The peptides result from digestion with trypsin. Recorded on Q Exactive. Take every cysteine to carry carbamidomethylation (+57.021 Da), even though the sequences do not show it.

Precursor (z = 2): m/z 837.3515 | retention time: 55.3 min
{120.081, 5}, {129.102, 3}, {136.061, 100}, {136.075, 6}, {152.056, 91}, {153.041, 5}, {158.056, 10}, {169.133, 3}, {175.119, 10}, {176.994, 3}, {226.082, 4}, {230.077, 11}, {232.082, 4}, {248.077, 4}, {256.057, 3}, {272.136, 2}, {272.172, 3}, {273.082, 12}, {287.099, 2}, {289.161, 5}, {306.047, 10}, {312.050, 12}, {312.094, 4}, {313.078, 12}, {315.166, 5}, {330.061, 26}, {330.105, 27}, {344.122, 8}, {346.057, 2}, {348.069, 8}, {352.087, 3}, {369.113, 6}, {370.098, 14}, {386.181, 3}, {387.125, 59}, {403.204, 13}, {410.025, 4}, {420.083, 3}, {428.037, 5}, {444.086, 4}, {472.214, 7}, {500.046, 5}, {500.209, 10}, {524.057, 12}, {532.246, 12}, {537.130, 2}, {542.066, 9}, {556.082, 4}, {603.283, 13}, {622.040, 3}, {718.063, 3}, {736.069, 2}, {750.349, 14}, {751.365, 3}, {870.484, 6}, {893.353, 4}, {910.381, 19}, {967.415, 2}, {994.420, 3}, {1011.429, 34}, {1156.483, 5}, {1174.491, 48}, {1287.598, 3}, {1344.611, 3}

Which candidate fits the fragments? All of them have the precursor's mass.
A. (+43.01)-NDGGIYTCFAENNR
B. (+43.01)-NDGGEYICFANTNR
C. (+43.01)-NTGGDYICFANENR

(A)
The matched b and y ions number 14 for A, 8 for B and 7 for C.

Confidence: strong
Peaks accounted for:
  120.081 Imm-F
  136.075 Imm-Y
  158.056 b1
  175.119 y1
  230.077 int DGG
  256.057 b2-NH3
  272.136 y2-NH3
  273.082 b2
  289.161 y2
  312.094 b3-H2O
  313.078 b3-NH3
  330.105 b3
  369.113 b4-H2O
  370.098 b4-NH3
  386.181 y3-NH3
  387.125 b4
  403.204 y3
  472.214 a5
  500.209 b5
  532.246 y4
  603.283 y5
  750.349 y6
  893.353 y7-NH3
  910.381 y7
  1011.429 y8
  1156.483 y9-H2O
  1174.491 y9